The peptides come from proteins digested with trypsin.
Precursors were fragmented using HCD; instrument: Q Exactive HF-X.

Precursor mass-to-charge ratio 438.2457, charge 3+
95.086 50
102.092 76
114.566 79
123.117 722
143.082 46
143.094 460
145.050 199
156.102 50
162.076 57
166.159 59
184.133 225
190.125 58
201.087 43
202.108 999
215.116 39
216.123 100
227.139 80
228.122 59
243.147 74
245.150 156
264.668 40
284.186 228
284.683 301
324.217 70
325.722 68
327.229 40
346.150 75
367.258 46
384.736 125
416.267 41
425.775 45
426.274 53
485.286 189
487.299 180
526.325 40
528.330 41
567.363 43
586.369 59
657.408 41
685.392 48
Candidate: AAAELAEAVAQLR
Chance of being right: 0.90
Modified residues: none | Theoretical neutral mass: 1311.7147 Da | Error: +0.5 ppm | Intensity explained: 7% | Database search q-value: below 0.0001 | Observed mass: 1311.715 Da
Peaks accounted for:
143.082 b2
416.267 y3
487.299 y4
586.369 y5
657.408 y6